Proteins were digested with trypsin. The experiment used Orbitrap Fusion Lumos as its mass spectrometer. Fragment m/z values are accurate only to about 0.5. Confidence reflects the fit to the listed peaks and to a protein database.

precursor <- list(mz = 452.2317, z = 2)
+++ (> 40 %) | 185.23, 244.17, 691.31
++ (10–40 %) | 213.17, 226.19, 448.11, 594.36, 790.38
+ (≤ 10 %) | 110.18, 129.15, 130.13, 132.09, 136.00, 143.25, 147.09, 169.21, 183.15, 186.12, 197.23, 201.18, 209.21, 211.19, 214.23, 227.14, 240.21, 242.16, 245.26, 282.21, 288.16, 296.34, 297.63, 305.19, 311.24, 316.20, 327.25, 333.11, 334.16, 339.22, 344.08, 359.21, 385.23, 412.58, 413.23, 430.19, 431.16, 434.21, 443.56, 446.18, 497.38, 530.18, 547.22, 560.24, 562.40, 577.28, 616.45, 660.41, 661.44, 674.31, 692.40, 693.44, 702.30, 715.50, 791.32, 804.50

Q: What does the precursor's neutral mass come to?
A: A neutral mass of 902.449 Da follows from (m/z − 1.00728) × 2.

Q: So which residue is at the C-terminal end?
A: Lysine (K)

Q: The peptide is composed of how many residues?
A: Its length is 7 residues.

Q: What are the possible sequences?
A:
- LVNW[Dioxidation]DPK	fairly confident

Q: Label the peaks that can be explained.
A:
y1 147.09
y2 244.17
y3 359.21
y4 577.28
y5 691.31
y6 790.38
b2 213.17
b3 327.25
b5 660.41
y1-H2O 129.15
y2-H2O 226.19
y4-NH3 560.24
y5-NH3 674.31
a2 185.23
y5 13C 692.40
y6 13C 791.32

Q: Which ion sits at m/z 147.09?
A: The peak at m/z 147.09 is assigned to y1, which represents the last residue (K), charge 1+.